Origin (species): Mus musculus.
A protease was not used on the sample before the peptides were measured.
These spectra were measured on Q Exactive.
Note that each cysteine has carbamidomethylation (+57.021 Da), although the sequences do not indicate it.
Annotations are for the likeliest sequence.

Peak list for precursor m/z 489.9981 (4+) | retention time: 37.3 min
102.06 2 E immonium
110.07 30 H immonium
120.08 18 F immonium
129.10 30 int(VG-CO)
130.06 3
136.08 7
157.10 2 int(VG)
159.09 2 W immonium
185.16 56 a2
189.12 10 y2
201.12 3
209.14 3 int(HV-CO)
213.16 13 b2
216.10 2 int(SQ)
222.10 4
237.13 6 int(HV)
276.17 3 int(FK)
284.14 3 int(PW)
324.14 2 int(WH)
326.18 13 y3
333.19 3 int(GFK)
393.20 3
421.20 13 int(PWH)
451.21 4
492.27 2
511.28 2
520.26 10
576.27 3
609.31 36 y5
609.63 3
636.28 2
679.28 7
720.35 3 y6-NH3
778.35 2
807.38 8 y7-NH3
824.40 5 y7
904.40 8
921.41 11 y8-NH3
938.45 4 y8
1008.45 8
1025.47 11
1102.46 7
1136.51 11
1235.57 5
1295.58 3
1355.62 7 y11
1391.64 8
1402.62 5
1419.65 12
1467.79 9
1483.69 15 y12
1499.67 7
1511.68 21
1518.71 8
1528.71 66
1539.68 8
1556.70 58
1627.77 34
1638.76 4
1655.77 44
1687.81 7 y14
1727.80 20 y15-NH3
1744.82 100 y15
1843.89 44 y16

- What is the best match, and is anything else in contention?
  IVGGFKCEKNSQPWHVA
P(correct): 99%